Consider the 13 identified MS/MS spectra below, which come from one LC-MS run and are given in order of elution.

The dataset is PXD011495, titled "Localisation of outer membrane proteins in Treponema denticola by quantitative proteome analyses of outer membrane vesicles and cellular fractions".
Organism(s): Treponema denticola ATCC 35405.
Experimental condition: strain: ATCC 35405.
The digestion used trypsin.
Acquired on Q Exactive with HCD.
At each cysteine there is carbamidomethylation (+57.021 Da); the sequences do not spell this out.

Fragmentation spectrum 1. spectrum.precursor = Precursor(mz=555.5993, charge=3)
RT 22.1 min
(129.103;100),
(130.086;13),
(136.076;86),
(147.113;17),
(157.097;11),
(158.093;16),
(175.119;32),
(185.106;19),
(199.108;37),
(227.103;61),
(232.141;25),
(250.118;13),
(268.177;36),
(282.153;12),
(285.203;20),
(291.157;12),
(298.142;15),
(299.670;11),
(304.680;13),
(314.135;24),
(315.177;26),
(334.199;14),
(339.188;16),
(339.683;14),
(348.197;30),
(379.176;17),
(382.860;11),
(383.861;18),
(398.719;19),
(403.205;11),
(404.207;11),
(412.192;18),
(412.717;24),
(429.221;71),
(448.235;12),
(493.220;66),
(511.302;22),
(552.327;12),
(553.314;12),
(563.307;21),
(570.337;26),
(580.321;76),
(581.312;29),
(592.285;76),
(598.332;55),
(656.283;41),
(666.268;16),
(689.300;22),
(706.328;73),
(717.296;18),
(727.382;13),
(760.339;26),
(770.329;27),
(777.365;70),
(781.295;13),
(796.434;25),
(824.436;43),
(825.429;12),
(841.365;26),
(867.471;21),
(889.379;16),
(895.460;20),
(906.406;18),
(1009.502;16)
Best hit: KRPESPEANYNM(ox)GR [0.99]
Mods: oxidation on M12; Elemental formula: C68H109N23O24S; Precursor error: +1.5 ppm
Fragment matches: 136.076 -> Y immonium, 158.093 -> y1-NH3, 175.119 -> y1, 199.108 -> PE-CO internal, 227.103 -> PE internal, 232.141 -> y2, 268.177 -> b2-NH3, 285.203 -> b2, 291.157 -> b5-NH3++, 298.142 -> PEA internal, 299.670 -> b5++, 314.135 -> PES internal, 315.177 -> y3-CH4SO, 339.188 -> b6-H2O++, 339.683 -> b6-NH3++, 348.197 -> b6++, 379.176 -> y3, 404.207 -> b7-NH3++, 412.717 -> b7++, 429.221 -> y4-CH4SO, 448.235 -> b8++, 493.220 -> y4, 511.302 -> b4, 570.337 -> a5, 580.321 -> b5-H2O, 592.285 -> y5-CH4SO, 598.332 -> b5, 656.283 -> y5, 706.328 -> y6-CH4SO, 760.339 -> y13-NH3++, 770.329 -> y6, 777.365 -> y7-CH4SO, 796.434 -> a7, 824.436 -> b7, 841.365 -> y7, 867.471 -> a8, 895.460 -> b8, 906.406 -> y8-CH4SO, 1009.502 -> b9

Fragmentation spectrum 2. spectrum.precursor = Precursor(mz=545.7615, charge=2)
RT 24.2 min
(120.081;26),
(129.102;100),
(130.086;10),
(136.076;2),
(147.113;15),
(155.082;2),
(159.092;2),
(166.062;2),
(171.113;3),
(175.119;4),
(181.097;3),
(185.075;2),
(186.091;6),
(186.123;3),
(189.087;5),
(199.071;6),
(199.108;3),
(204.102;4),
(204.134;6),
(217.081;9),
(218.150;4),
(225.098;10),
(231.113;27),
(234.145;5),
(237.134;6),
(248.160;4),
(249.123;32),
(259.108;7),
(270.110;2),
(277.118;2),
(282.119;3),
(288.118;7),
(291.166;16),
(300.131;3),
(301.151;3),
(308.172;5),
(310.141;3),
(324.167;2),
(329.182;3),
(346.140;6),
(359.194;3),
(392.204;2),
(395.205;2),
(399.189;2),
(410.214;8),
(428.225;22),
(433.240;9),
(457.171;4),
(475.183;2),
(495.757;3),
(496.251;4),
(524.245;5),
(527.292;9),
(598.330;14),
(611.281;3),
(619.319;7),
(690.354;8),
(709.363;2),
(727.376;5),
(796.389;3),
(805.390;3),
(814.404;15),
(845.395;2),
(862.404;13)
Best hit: EFSEAVHSGK [0.99]
Mods: none; Elemental formula: C47H71N13O17; Precursor error: -0.6 ppm
Fragment matches: 120.081 -> F immonium, 129.102 -> y1-H2O, 130.086 -> y1-NH3, 147.113 -> y1, 186.123 -> y2-H2O, 204.134 -> y2, 249.123 -> a2, 259.108 -> b2-H2O, 270.110 -> SEA-H2O internal, 277.118 -> b2, 282.119 -> HSG internal, 288.118 -> SEA internal, 291.166 -> y3, 308.172 -> AVH internal, 324.167 -> VHS internal, 346.140 -> b3-H2O, 395.205 -> AVHS internal, 399.189 -> y8-NH3++, 410.214 -> y4-H2O, 428.225 -> y4, 475.183 -> b4-H2O, 527.292 -> y5, 598.330 -> y6, 709.363 -> y7-H2O, 727.376 -> y7, 796.389 -> y8-H2O, 814.404 -> y8

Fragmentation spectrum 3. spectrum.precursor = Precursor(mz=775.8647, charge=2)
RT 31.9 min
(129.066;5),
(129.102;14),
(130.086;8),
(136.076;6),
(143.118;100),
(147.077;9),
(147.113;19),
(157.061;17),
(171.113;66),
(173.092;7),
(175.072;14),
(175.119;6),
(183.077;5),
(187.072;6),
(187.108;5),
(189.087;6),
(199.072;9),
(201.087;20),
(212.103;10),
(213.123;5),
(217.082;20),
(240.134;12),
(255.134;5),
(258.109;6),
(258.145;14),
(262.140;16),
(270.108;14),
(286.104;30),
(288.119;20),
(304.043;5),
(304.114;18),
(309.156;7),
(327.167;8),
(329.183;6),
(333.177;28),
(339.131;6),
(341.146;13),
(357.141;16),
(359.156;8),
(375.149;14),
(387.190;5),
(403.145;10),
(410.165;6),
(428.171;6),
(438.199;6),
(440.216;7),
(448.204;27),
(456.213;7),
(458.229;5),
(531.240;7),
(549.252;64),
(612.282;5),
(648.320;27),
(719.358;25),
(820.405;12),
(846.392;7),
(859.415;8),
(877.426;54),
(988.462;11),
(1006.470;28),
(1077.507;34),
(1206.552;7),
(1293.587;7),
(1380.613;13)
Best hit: AVSSEAEGTAVTDADK [0.99]
Mods: none; Elemental formula: C62H103N17O29; Precursor error: +2.6 ppm
Fragment matches: 129.102 -> y1-H2O, 130.086 -> y1-NH3, 143.118 -> a2, 147.077 -> SS-CO internal, 147.113 -> y1, 157.061 -> SS-H2O internal, 171.113 -> b2, 173.092 -> TA internal, 175.072 -> SS internal, 183.077 -> EA-H2O internal, 187.072 -> EG internal, 187.108 -> VS internal, 189.087 -> SE-CO internal, 199.072 -> SE-H2O internal, 201.087 -> EA internal, 217.082 -> SE internal, 240.134 -> b3-H2O, 258.109 -> AEG internal, 258.145 -> b3, 262.140 -> y2, 270.108 -> SEA-H2O internal, 286.104 -> SSE-H2O internal, 288.119 -> SEA internal, 304.114 -> SSE internal, 327.167 -> b4-H2O, 329.183 -> GTAV internal, 333.177 -> y3, 359.156 -> AEGT internal, 375.149 -> SSEA internal, 387.190 -> AVTD internal, 403.145 -> TDAD internal, 448.204 -> y4, 456.213 -> b5-H2O, 531.240 -> y5-H2O, 549.252 -> y5, 648.320 -> y6, 719.358 -> y7, 820.405 -> y8, 859.415 -> y9-H2O, 877.426 -> y9, 988.462 -> y10-H2O, 1006.470 -> y10, 1077.507 -> y11, 1206.552 -> y12, 1293.587 -> y13, 1380.613 -> y14

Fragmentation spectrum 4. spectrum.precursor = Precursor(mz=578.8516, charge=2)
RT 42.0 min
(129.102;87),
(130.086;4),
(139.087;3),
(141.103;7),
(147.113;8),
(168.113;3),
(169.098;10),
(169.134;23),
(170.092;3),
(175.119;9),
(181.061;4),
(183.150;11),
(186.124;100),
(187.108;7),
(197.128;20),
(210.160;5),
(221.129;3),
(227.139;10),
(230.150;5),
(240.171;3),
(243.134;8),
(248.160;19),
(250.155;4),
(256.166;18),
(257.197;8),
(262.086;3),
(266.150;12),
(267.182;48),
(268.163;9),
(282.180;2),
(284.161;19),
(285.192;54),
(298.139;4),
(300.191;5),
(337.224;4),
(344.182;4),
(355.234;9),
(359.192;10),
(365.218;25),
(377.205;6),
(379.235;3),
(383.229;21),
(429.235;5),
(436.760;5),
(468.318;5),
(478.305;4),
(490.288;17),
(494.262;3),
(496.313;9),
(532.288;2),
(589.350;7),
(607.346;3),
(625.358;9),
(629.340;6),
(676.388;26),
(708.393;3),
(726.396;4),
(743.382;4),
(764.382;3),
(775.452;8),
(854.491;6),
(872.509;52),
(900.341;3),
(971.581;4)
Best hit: GKVPVSVLETK [0.99]
Mods: none; Elemental formula: C52H93N13O16; Precursor error: +2.0 ppm
Fragment matches: 129.102 -> y1-H2O, 130.086 -> y1-NH3, 147.113 -> y1, 168.113 -> b2-H2O, 169.098 -> b2-NH3, 169.134 -> VP-CO internal, 186.124 -> b2, 187.108 -> VS internal, 197.128 -> VP internal, 230.150 -> y2-H2O, 243.134 -> LE internal, 248.160 -> y2, 257.197 -> a3, 266.150 -> PVS-H2O internal, 267.182 -> b3-H2O, 268.163 -> b3-NH3, 282.180 -> SVL-H2O internal, 284.161 -> PVS internal, 285.192 -> b3, 300.191 -> SVL internal, 344.182 -> LET internal, 359.192 -> y3-H2O, 365.218 -> b4-NH3, 377.205 -> y3, 383.229 -> VPVS internal, 429.235 -> SVLE internal, 436.760 -> y8++, 490.288 -> y4, 496.313 -> PVSVL internal, 589.350 -> y5, 625.358 -> PVSVLE internal, 676.388 -> y6, 775.452 -> y7, 854.491 -> y8-H2O, 872.509 -> y8, 971.581 -> y9

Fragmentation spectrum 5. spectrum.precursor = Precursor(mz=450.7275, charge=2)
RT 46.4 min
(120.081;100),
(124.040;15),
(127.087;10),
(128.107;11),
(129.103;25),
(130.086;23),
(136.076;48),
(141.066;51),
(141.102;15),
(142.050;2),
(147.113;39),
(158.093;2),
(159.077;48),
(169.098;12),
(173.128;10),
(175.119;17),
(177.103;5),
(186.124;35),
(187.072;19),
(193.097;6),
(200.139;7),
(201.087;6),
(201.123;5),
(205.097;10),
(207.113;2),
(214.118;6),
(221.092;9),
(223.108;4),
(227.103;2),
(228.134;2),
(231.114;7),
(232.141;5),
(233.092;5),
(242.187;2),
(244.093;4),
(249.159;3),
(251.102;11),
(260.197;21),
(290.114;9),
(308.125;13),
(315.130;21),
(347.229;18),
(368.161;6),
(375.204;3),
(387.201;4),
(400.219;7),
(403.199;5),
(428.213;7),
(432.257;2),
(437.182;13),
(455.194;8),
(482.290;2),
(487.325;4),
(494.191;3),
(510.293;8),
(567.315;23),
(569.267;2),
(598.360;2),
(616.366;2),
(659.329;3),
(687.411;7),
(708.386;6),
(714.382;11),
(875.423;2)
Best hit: GEFGYSIK [0.99]
Mods: none; Elemental formula: C42H61N9O13; Precursor error: +1.7 ppm
Fragment matches: 120.081 -> F immonium, 129.103 -> y1-H2O, 130.086 -> y1-NH3, 136.076 -> Y immonium, 147.113 -> y1, 159.077 -> a2, 173.128 -> SI-CO internal, 177.103 -> FG-CO internal, 187.072 -> b2, 193.097 -> GY-CO internal, 201.123 -> SI internal, 205.097 -> FG internal, 221.092 -> GY internal, 223.108 -> YS-CO internal, 233.092 -> YS-H2O internal, 242.187 -> y2-H2O, 251.102 -> YS internal, 260.197 -> y2, 290.114 -> GYS-H2O internal, 308.125 -> GYS internal, 347.229 -> y3, 368.161 -> FGY internal, 455.194 -> FGYS internal, 510.293 -> y4, 567.315 -> y5, 714.382 -> y6

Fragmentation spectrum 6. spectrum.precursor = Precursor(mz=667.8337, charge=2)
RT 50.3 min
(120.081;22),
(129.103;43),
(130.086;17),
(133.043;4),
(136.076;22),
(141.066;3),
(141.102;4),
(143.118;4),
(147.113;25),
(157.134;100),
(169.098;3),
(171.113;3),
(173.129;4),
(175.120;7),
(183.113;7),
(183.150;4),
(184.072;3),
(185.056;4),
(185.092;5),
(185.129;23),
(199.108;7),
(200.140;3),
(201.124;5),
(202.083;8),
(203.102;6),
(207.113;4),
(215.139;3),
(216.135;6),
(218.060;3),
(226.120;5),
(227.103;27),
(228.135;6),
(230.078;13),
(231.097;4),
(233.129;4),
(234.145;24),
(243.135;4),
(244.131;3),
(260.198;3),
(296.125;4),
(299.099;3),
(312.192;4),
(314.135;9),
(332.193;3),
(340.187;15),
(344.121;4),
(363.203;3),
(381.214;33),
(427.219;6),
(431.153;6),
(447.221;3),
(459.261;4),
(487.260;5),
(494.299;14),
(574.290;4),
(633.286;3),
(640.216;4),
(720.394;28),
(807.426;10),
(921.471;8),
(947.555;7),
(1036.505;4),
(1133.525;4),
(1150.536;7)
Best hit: AINDNSPEIFSK [0.99]
Mods: none; Elemental formula: C58H91N15O21; Precursor error: +1.1 ppm
Fragment matches: 120.081 -> F immonium, 129.103 -> y1-H2O, 130.086 -> y1-NH3, 147.113 -> y1, 157.134 -> a2, 184.072 -> NS-H2O internal, 185.092 -> SP internal, 185.129 -> b2, 199.108 -> PE-CO internal, 200.140 -> IN-CO internal, 202.083 -> NS internal, 215.139 -> EI-CO internal, 216.135 -> y2-H2O, 227.103 -> PE internal, 228.135 -> IN internal, 230.078 -> ND internal, 234.145 -> y2, 243.135 -> EI internal, 296.125 -> SPE-H2O internal, 314.135 -> SPE internal, 340.187 -> PEI internal, 344.121 -> NDN internal, 363.203 -> y3-H2O, 381.214 -> y3, 427.219 -> SPEI internal, 431.153 -> NDNS internal, 494.299 -> y4, 574.290 -> PEIFS internal, 720.394 -> y6, 807.426 -> y7, 921.471 -> y8, 1036.505 -> y9, 1150.536 -> y10

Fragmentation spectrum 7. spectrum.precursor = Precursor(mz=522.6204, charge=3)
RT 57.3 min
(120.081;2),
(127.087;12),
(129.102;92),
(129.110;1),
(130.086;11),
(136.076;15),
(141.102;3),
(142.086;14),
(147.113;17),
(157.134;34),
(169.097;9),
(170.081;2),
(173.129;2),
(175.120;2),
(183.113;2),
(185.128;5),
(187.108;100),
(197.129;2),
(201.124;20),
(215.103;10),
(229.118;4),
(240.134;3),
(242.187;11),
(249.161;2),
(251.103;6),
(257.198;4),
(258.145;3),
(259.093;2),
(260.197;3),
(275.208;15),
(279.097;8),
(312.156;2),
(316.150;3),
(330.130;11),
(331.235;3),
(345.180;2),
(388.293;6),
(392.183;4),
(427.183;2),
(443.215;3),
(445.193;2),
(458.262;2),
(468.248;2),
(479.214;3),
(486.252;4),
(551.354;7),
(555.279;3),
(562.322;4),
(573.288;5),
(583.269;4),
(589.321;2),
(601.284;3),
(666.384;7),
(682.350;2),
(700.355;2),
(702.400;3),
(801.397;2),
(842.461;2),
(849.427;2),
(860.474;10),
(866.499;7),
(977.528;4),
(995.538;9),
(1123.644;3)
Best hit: DVDLKESIDYLKK [0.99]
Mods: none; Elemental formula: C70H116N16O24; Precursor error: +2.9 ppm
Fragment matches: 129.102 -> y1-H2O, 130.086 -> y1-NH3, 136.076 -> Y immonium, 147.113 -> y1, 173.129 -> SI-CO internal, 183.113 -> SI-H2O internal, 187.108 -> a2, 201.124 -> SI internal, 215.103 -> b2, 229.118 -> DL internal, 240.134 -> KE-H2O internal, 242.187 -> LK internal, 251.103 -> DY-CO internal, 257.198 -> y2-H2O, 258.145 -> KE internal, 275.208 -> y2, 279.097 -> DY internal, 316.150 -> SID internal, 330.130 -> b3, 345.180 -> KES internal, 388.293 -> y3, 392.183 -> IDY internal, 443.215 -> b4, 445.193 -> ESID internal, 458.262 -> LKES internal, 479.214 -> SIDY internal, 551.354 -> y4, 562.322 -> y9++, 666.384 -> y5, 700.355 -> b6, 866.499 -> y7, 977.528 -> y8-H2O, 995.538 -> y8, 1123.644 -> y9

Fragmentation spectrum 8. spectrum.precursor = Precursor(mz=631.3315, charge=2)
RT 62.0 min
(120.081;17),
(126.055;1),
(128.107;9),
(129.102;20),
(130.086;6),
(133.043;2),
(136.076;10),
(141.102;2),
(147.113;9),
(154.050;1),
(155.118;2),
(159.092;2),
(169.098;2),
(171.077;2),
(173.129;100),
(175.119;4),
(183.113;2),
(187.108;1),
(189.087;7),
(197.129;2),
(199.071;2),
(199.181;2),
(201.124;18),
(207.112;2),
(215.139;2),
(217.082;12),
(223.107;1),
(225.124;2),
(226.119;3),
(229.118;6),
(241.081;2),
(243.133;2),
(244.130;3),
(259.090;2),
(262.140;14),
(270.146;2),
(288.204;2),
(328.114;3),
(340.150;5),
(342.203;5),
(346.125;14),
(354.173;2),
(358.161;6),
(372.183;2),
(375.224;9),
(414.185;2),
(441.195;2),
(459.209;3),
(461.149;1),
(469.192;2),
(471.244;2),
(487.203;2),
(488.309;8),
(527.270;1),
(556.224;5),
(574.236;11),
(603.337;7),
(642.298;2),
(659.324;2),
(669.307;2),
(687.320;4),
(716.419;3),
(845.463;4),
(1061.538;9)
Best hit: TVSEEIDLIDK [0.99]
Mods: none; Elemental formula: C54H92N12O22; Precursor error: +2.8 ppm
Fragment matches: 129.102 -> y1-H2O, 130.086 -> y1-NH3, 147.113 -> y1, 169.098 -> VS-H2O internal, 173.129 -> a2, 183.113 -> b2-H2O, 187.108 -> VS internal, 189.087 -> SE-CO internal, 199.071 -> SE-H2O internal, 201.124 -> b2, 215.139 -> EI-CO internal, 217.082 -> SE internal, 225.124 -> EI-H2O internal, 229.118 -> ID internal, 243.133 -> EI internal, 244.130 -> y2-H2O, 262.140 -> y2, 270.146 -> b3-H2O, 328.114 -> SEE-H2O internal, 340.150 -> EID-H2O internal, 342.203 -> IDL internal, 346.125 -> SEE internal, 358.161 -> EID internal, 375.224 -> y3, 459.209 -> SEEI internal, 471.244 -> EIDL internal, 487.203 -> EEID internal, 488.309 -> y4, 603.337 -> y5, 659.324 -> b6, 716.419 -> y6, 845.463 -> y7, 1061.538 -> y9

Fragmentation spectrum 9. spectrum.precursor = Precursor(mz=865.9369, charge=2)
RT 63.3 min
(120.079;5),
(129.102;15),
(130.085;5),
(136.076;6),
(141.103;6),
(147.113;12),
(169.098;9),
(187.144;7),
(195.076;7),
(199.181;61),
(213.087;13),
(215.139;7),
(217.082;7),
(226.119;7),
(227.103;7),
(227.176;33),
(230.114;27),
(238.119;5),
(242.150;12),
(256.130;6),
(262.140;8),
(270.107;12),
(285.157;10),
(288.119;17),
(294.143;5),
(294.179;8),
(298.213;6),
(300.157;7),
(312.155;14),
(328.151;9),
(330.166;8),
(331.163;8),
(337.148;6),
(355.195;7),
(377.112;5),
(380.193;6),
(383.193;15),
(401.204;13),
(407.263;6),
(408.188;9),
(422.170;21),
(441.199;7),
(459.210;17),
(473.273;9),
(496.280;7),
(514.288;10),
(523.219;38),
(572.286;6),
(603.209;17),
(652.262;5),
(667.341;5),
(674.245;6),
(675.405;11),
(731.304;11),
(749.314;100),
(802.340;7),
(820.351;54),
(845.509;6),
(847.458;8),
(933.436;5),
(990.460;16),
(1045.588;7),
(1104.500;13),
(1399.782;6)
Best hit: IIADTLNGIAPETCDK [0.99]
Mods: only the fixed ones; Elemental formula: C73H123N19O27S; Precursor error: +2.1 ppm
Fragment matches: 129.102 -> y1-H2O, 130.085 -> y1-NH3, 141.103 -> AP-CO internal, 147.113 -> y1, 169.098 -> AP internal, 187.144 -> TL-CO internal, 199.181 -> a2, 215.139 -> TL internal, 217.082 -> DT internal, 227.103 -> PE internal, 227.176 -> b2, 242.150 -> GIA internal, 262.140 -> y2, 270.107 -> ADT-H2O internal, 285.157 -> LNG internal, 288.119 -> ADT internal, 298.213 -> b3, 300.157 -> IAD internal, 312.155 -> DTL-H2O internal, 328.151 -> PET internal, 330.166 -> DTL internal, 377.112 -> TCD internal, 401.204 -> IADT internal, 422.170 -> y3, 496.280 -> b5-H2O, 514.288 -> b5, 523.219 -> y4, 603.209 -> PETCD internal, 652.262 -> y5, 731.304 -> y6-H2O, 749.314 -> y6, 802.340 -> y7-H2O, 820.351 -> y7, 933.436 -> y8, 990.460 -> y9, 1104.500 -> y10

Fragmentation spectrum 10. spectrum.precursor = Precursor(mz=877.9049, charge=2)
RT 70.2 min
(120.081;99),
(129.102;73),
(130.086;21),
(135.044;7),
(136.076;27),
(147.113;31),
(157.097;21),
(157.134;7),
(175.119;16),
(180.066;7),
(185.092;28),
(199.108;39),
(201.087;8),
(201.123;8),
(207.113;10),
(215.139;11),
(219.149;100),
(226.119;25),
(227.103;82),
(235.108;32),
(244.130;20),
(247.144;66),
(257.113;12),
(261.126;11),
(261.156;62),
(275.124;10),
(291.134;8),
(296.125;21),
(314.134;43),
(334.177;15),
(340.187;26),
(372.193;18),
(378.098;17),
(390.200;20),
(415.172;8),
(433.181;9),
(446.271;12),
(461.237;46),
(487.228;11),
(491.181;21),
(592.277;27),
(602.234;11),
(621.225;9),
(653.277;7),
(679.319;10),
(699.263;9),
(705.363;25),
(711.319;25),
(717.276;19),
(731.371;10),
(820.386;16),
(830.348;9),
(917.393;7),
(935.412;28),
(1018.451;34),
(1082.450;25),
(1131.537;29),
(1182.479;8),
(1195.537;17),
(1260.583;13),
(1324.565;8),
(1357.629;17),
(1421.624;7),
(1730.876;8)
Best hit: VFSPEIM(ox)DDLMAENK [0.99]
Mods: oxidation on M7; Elemental formula: C75H119N17O27S2; Precursor error: +2.8 ppm
Fragment matches: 120.081 -> F immonium, 129.102 -> y1-H2O, 130.086 -> y1-NH3, 147.113 -> y1, 157.097 -> SP-CO internal, 185.092 -> SP internal, 199.108 -> PE-CO internal, 201.087 -> AE internal, 207.113 -> FS-CO internal, 219.149 -> a2, 227.103 -> PE internal, 235.108 -> FS internal, 244.130 -> y2-NH3, 247.144 -> b2, 261.126 -> IM(ox) internal, 261.156 -> y2, 296.125 -> SPE-H2O internal, 314.134 -> SPE internal, 334.177 -> b3, 340.187 -> PEI internal, 372.193 -> y3-H2O, 378.098 -> M(ox)DD internal, 390.200 -> y3, 461.237 -> y4, 491.181 -> IM(ox)DD internal, 592.277 -> y5, 679.319 -> y12-CH4SO++, 705.363 -> y6, 711.319 -> y12++, 717.276 -> PEIM(ox)DD internal, 820.386 -> b7, 935.412 -> b8, 1018.451 -> y9-CH4SO, 1082.450 -> y9, 1131.537 -> y10-CH4SO, 1195.537 -> y10, 1260.583 -> y11-CH4SO, 1324.565 -> y11, 1357.629 -> y12-CH4SO, 1421.624 -> y12

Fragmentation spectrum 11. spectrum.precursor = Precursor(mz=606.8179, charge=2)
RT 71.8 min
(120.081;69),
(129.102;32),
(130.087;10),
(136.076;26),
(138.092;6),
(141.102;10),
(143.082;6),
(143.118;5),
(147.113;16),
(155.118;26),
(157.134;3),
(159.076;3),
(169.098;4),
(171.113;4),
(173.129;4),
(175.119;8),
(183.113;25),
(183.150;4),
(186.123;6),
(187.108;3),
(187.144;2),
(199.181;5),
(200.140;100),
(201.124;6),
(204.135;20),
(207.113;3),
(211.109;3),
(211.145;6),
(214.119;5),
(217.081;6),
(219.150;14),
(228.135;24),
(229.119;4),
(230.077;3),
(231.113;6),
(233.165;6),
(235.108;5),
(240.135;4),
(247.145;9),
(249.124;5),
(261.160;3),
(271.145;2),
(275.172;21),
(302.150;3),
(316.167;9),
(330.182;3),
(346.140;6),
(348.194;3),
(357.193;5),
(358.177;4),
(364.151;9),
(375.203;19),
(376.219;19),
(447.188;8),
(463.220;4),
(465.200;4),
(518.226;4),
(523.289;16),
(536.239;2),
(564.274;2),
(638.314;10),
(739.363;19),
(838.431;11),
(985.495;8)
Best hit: NLFVTDFTAGK [0.99]
Mods: none; Elemental formula: C56H85N13O17; Precursor error: +2.1 ppm
Fragment matches: 120.081 -> F immonium, 129.102 -> y1-H2O, 130.087 -> y1-NH3, 147.113 -> y1, 173.129 -> VT-CO internal, 183.113 -> VT-H2O internal, 186.123 -> y2-H2O, 187.108 -> y2-NH3, 200.140 -> a2, 201.124 -> VT internal, 204.135 -> y2, 211.109 -> b2-NH3, 217.081 -> TD internal, 219.150 -> FV-CO internal, 228.135 -> b2, 231.113 -> FT-H2O internal, 233.165 -> LF-CO internal, 247.145 -> FV internal, 249.124 -> FT internal, 261.160 -> LF internal, 275.172 -> y3, 330.182 -> FVT-H2O internal, 346.140 -> TDF-H2O internal, 348.194 -> FVT internal, 357.193 -> b3-H2O, 358.177 -> b3-NH3, 364.151 -> TDF internal, 375.203 -> b3, 376.219 -> y4, 463.220 -> FVTD internal, 465.200 -> TDFT internal, 523.289 -> y5, 638.314 -> y6, 739.363 -> y7, 838.431 -> y8, 985.495 -> y9

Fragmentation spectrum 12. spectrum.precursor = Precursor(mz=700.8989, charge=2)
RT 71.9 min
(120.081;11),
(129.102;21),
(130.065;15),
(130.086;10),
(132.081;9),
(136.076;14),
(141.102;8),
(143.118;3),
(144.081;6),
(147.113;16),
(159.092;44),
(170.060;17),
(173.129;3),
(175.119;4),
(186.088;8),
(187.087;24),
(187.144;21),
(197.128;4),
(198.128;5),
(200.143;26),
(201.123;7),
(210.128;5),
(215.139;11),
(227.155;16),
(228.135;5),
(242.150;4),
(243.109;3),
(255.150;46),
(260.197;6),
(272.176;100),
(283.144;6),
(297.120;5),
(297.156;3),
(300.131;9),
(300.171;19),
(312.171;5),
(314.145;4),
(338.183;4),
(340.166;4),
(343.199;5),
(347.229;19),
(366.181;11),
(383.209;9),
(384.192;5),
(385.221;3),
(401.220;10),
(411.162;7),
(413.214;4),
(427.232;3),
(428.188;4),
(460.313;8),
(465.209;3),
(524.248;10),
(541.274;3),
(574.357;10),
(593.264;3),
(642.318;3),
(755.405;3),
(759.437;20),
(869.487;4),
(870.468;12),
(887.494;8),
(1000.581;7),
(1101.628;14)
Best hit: WITLQGQNISLK [0.99]
Mods: none; Elemental formula: C64H105N17O18; Precursor error: +0.6 ppm
Fragment matches: 129.102 -> y1-H2O, 130.086 -> y1-NH3, 147.113 -> y1, 159.092 -> W immonium, 173.129 -> IS-CO internal, 186.088 -> QG internal, 187.144 -> IT-CO internal, 197.128 -> IT-H2O internal, 201.123 -> IS internal, 215.139 -> IT internal, 228.135 -> NI internal, 242.150 -> LQ internal, 243.109 -> QN internal, 260.197 -> y2, 272.176 -> a2, 300.131 -> GQN internal, 300.171 -> b2, 314.145 -> QGQ internal, 343.199 -> y6-NH3++, 347.229 -> y3, 383.209 -> b3-H2O, 401.220 -> b3, 413.214 -> GQNI internal, 427.232 -> LQGQ internal, 428.188 -> QGQN internal, 460.313 -> y4, 574.357 -> y5, 759.437 -> y7, 869.487 -> y8-H2O, 870.468 -> y8-NH3, 887.494 -> y8, 1000.581 -> y9, 1101.628 -> y10

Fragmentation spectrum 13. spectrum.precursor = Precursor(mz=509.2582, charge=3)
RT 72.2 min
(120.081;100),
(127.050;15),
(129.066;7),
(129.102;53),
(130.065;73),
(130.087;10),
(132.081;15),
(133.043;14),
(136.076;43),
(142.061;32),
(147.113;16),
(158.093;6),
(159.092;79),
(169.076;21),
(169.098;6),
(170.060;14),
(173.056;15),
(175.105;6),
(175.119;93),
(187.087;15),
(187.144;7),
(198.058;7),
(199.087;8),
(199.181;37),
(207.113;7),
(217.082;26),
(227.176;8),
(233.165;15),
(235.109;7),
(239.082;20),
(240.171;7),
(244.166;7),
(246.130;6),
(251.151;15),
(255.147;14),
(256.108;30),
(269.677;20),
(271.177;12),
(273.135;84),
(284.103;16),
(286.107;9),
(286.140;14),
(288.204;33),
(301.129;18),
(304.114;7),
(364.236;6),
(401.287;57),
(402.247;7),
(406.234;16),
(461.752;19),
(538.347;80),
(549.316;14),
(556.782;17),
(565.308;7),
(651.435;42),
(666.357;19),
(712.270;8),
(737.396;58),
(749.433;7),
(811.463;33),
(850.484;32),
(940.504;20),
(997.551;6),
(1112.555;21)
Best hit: NWLGDECLHLIR [0.98]
Mods: only the fixed ones; Elemental formula: C67H104N20O19S; Precursor error: +1.3 ppm
Fragment matches: 133.043 -> C(cam) immonium, 158.093 -> y1-NH3, 159.092 -> W immonium, 173.056 -> GD internal, 175.119 -> y1, 199.181 -> LI-CO internal, 227.176 -> LI internal, 251.151 -> LH internal, 269.677 -> y4++, 271.177 -> y2-NH3, 273.135 -> a2, 284.103 -> b2-NH3, 286.140 -> LGD internal, 288.204 -> y2, 301.129 -> b2, 364.236 -> LHL internal, 401.287 -> y3, 406.234 -> y6++, 461.752 -> y7-H2O++, 538.347 -> y4, 556.782 -> y9++, 651.435 -> y5, 811.463 -> y6, 940.504 -> y7, 1112.555 -> y9